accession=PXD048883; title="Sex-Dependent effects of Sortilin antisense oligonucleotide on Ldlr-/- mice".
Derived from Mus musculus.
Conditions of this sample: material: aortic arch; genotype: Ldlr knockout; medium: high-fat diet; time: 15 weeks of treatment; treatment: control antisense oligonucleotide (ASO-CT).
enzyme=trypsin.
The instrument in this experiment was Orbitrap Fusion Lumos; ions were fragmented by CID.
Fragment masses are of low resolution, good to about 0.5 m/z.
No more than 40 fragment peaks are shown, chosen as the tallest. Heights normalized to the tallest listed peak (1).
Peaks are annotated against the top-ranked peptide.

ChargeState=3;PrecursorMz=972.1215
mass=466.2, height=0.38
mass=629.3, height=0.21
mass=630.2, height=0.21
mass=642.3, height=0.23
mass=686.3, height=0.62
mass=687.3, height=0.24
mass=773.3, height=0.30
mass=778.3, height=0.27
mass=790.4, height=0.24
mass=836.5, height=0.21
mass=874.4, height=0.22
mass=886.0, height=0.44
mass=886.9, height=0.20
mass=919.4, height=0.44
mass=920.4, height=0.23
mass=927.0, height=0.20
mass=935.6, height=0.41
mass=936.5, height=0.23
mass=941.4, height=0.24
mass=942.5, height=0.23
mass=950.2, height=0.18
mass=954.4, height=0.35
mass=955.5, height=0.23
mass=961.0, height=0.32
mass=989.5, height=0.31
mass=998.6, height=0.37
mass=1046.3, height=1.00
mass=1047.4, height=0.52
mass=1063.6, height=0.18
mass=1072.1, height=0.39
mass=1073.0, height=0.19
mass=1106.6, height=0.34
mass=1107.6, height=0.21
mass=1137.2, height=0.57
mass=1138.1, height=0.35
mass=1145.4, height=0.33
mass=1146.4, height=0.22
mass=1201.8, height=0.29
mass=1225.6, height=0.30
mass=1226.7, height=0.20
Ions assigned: 630.2 y6; 790.4 y7; 919.4 y8; 886.0 y16++; 1137.2 y21++; 1201.8 y22++; 642.3 b6; 998.6 b19++; 773.3 y7-NH3; 778.3 b8-H2O; 989.5 b19-H2O++; 920.4 y8 iso1
Plausible peptides:
- GDINIEGPSM[Oxidation]NIEGPELNVEC[Carbamidomethyl]PEGSLK, probability 90%
PTMs: oxidation on M10 and carbamidomethylation on C21 | Monoisotopic mass: 2913.3372 Da | Mass error: +1.9 ppm | Explained intensity: 31% | Bond coverage: 6 of 26 | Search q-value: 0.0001 | Protein's organism: Mus musculus | Measured neutral mass: 2913.343 Da | Residues whose order the peaks leave open: G1-I5, G7-N11, I12-V19, P22-K27